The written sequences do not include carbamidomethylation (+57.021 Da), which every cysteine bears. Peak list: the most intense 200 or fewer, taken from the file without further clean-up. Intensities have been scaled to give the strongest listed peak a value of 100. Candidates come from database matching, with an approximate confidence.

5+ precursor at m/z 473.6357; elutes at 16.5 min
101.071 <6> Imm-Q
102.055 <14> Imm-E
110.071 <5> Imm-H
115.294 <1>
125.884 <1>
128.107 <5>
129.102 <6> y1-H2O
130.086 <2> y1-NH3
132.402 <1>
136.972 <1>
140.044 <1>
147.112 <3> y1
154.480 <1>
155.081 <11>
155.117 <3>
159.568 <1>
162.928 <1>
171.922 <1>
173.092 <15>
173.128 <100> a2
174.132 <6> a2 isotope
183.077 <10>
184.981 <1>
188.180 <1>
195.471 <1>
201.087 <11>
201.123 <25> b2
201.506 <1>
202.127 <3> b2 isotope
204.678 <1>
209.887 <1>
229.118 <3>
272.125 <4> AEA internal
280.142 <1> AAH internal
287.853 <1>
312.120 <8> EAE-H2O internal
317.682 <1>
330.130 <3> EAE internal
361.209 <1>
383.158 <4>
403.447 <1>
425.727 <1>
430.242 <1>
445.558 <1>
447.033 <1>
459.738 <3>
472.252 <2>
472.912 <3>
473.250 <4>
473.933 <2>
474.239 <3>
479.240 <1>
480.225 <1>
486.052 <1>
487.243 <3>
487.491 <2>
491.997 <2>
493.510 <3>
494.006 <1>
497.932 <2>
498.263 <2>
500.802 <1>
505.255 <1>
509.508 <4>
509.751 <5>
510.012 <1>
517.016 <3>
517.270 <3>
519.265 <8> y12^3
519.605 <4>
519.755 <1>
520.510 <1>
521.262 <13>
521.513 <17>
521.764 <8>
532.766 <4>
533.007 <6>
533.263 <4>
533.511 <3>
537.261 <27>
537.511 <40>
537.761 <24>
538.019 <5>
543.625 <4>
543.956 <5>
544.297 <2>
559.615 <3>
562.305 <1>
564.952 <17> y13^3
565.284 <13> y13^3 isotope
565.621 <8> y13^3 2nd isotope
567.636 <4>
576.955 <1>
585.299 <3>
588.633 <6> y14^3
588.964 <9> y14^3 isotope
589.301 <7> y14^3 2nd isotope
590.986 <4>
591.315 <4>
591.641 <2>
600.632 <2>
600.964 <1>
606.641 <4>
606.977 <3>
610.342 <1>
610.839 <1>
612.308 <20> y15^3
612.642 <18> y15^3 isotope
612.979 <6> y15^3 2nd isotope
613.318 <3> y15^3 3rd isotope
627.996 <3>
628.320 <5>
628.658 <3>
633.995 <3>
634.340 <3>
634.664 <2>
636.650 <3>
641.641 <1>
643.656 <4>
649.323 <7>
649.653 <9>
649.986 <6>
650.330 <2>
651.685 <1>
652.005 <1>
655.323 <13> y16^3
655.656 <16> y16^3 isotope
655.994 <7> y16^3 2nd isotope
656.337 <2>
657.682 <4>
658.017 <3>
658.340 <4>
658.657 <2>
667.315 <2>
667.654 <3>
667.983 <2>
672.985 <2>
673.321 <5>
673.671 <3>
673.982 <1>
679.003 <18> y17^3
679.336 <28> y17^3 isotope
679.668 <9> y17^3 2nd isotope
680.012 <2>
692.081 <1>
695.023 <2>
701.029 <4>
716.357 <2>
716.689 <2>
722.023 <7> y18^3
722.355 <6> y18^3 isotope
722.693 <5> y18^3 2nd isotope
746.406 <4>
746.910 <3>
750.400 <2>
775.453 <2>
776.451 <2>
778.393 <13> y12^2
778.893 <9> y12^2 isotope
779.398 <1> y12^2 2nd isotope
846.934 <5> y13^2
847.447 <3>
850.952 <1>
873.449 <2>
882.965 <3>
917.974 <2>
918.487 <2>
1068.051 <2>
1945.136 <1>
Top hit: TVEAEAAHGTVTRHYRM(ox)YQK
Reliability: 0.90
Elemental formula: C101H158N32O32S | Theoretical neutral mass: 2363.1441 Da | Explained intensity: 48% | Backbone bonds with an ion: 8 of 19 | Organism: Homo sapiens | Observed mass: 2363.142 Da | Residues the ladder does not order: T1-V2, G9-Q19

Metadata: The biological source of the sample is Homo sapiens. Digestion protease: trypsin. Fragmentation | HCD.